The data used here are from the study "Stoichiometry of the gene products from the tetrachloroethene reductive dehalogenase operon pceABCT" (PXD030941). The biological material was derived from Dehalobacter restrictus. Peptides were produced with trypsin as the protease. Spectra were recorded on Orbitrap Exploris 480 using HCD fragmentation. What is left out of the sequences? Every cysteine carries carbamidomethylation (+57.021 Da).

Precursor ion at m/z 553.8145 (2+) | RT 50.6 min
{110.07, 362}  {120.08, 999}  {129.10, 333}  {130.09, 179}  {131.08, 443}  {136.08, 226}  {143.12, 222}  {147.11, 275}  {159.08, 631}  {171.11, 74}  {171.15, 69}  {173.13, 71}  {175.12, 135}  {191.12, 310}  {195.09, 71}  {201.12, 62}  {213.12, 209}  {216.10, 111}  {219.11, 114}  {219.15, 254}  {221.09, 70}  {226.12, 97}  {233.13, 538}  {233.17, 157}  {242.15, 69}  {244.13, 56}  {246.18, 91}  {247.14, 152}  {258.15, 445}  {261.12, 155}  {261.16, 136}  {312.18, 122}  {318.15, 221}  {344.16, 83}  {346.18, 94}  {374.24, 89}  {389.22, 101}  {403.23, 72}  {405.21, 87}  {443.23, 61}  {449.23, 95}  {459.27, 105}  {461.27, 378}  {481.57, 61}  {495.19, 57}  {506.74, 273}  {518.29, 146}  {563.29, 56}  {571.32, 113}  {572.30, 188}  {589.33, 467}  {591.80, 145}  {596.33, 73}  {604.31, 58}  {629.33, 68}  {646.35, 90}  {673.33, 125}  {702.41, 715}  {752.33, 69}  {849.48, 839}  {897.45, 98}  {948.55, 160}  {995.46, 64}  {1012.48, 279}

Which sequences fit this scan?
SAVFIQSQVK 99%

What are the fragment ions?
m/z 120.08: imm F
m/z 129.10: y1-H2O
m/z 130.09: y1-NH3
m/z 131.08: a2
m/z 143.12: internal-AV-CO
m/z 147.11: y1
m/z 159.08: b2
m/z 171.11: internal-AV
m/z 216.10: internal-QS
m/z 219.15: internal-VF-CO
m/z 233.17: internal-FI-CO
m/z 242.15: internal-IQ
m/z 246.18: y2
m/z 247.14: internal-VF
m/z 258.15: b3
m/z 261.16: internal-FI
m/z 344.16: internal-QSQ
m/z 374.24: y3
m/z 389.22: internal-FIQ
m/z 405.21: b4
m/z 443.23: internal-QSQV
m/z 461.27: y4
m/z 518.29: b5
m/z 571.32: y5-H2O
m/z 572.30: y5-NH3
m/z 589.33: y5
m/z 629.33: b6-NH3
m/z 646.35: b6
m/z 702.41: y6
m/z 849.48: y7
m/z 948.55: y8

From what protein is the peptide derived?
Tryptophan--tRNA ligase (trpS, A0A857DHP7), residues 76 to 85.

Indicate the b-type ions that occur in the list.
b2, b3, b4, b5 and b6.

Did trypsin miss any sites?
It has none.

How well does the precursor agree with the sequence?
The calculated m/z equals 553.8139; accordingly, the error equals +1.2 ppm.